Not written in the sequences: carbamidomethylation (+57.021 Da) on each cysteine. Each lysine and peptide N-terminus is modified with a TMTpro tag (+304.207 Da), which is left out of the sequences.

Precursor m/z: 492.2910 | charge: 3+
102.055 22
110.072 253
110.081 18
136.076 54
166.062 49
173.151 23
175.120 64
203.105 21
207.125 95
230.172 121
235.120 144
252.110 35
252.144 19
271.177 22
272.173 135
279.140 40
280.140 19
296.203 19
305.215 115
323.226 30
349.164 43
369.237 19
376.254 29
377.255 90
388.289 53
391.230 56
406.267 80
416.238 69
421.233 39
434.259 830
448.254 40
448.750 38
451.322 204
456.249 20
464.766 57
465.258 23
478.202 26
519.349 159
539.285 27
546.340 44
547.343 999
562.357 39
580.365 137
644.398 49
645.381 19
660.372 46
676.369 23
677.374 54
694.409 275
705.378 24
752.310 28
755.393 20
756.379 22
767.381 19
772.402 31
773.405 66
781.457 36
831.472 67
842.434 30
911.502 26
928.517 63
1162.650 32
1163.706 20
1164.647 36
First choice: EIPHNEK - 0.95
Mass error: +5.1 ppm
Share of listed intensity explained: 72%
Backbone bonds with an ion: 6 of 6
Residues the ladder does not order: none
Annotated peaks:
102.055 22 imm. E
110.072 253 imm. H
110.081 18 ?
136.076 54 ?
166.062 49 ?
173.151 23 ?
175.120 64 ?
203.105 21 ?
207.125 95 internal-PH-CO
230.172 121 ?
235.120 144 internal-PH
252.110 35 internal-HN
252.144 19 ?
271.177 22 ?
272.173 135 ?
279.140 40 ?
280.140 19 ?
296.203 19 ?
305.215 115 whole tag
323.226 30 ?
349.164 43 internal-PHN
369.237 19 ?
376.254 29 ?
377.255 90 ?
388.289 53 ?
391.230 56 b4²⁺
406.267 80 a1
416.238 69 y4²⁺
421.233 39 ?
434.259 830 b1
448.254 40 b5²⁺
448.750 38 ?
451.322 204 y1
456.249 20 y5-NH3²⁺
464.766 57 y5²⁺
465.258 23 ?
478.202 26 ?
519.349 159 a2
539.285 27 ?
546.340 44 ?
547.343 999 b2
562.357 39 y2-H2O
580.365 137 y2
644.398 49 b3
645.381 19 ?
660.372 46 ?
676.369 23 ?
677.374 54 ?
694.409 275 y3
705.378 24 ?
752.310 28 ?
755.393 20 ?
756.379 22 ?
767.381 19 ?
772.402 31 ?
773.405 66 ?
781.457 36 b4
831.472 67 y4
842.434 30 ?
911.502 26 y5-NH3
928.517 63 y5
1162.650 32 ?
1163.706 20 ?
1164.647 36 ?

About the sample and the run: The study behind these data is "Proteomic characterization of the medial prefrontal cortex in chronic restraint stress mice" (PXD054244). Source organism: Mus musculus. Sample details: material: medial prefrontal cortex. Digestion enzyme: trypsin. Spectra were acquired on Orbitrap Fusion Lumos.